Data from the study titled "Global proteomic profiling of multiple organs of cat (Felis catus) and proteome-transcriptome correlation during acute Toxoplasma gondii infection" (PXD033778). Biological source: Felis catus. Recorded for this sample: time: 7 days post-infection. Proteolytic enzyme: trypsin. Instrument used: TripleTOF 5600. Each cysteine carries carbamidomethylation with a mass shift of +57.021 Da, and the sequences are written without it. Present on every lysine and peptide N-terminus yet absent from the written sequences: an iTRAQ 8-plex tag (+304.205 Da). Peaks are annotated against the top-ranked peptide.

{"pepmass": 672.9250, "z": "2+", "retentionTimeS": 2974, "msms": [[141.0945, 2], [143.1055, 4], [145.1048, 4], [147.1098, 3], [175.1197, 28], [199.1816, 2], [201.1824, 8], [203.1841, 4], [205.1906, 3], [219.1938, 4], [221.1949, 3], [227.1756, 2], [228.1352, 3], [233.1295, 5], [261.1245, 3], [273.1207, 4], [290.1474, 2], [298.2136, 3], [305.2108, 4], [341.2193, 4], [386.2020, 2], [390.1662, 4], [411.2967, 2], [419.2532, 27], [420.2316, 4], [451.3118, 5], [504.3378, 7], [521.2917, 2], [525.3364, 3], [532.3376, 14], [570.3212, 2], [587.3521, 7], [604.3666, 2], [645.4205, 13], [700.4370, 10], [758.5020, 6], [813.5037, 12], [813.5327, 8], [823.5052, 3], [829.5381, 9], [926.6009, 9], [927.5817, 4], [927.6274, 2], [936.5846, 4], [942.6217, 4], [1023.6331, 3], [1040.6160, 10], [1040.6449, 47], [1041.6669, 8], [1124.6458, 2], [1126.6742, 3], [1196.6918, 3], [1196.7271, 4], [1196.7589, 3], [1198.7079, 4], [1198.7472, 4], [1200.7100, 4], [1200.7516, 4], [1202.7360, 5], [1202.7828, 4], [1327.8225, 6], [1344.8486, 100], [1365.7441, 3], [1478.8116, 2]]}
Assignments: 1344.8486 = precursor; 175.1197 = y1; 419.2532 = b1; 532.3376 = b2; 645.4205 = b3; 700.4370 = y6; 829.5381 = b5; 926.6009 = y8; 813.5327 = y7; 504.3378 = a2; 587.3521 = y5; 758.5020 = b4; 305.2108 = tag ion; 942.6217 = b6; 273.1207 = y2-NH3; 298.2136 = int(IIA); 570.3212 = y5-NH3; 290.1474 = y2; 411.2967 = int(IIIA); 386.2020 = y3-NH3
Candidates, best first: {"NIIIALIDR": "firm"}
Elemental formula: C54[13C]7H109N16[15N]O16
Calculated monoisotopic mass: 1343.8443 Da
Precursor mass error: -6.6 ppm
Backbone bonds with an ion: 8 of 8
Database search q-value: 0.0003
From protein: Vacuolar protein sorting-associated protein 35 (VPS35, A0ABI7W6R7)
Protein positions: 312-320
Precursor neutral mass: 1343.835 Da
Order taken from the database: none